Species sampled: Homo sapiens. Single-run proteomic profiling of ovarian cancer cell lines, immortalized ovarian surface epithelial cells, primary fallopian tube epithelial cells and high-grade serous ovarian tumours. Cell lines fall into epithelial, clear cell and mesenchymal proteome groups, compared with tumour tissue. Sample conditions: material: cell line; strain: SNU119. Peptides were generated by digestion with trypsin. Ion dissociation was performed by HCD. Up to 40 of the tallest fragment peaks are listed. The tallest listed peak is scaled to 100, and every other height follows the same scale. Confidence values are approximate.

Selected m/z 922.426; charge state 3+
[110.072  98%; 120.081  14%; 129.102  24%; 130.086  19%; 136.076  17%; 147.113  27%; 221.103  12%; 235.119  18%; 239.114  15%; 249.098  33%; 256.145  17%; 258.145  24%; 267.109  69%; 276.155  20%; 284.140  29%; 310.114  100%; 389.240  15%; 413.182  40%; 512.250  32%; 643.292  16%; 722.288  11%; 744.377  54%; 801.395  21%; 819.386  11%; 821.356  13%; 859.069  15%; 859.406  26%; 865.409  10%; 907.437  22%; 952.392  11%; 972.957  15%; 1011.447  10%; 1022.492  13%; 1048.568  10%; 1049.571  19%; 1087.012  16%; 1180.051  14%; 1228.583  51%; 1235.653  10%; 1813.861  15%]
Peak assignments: 147.113: y1, 276.155: y2, 389.240: y3, 744.377: y6, 859.406: y7, 801.395: y12++, 1813.861: y14, 907.437: y14++, 972.957: y15++, 1022.492: y16++, 1087.012: y17++, 1180.051: y18++, 1228.583: y19++, 819.386: y19+++, 310.114: b2, 722.288: b5, 821.356: b6, 952.392: b7, 1011.447: b15++, 129.102: y1-H2O, 130.086: y1-NH3, 258.145: y2-H2O, 235.119: HP internal, 256.145: PW-CO internal, 284.140: PW internal, 413.182: PWE internal, 512.250: PWEV internal, 643.292: PWEVM internal, 110.072: H immonium, 120.081: F immonium, 136.076: Y immonium
Peptide: [Carbamyl]-EHPWEVMPDLYFYRDPEEIEK (99%)
Molecular formula: C127H177N29O39S | Matched intensity: 81% | Stretches of unproven order: E1-H2, P8-D9, L10-R14, P16-E18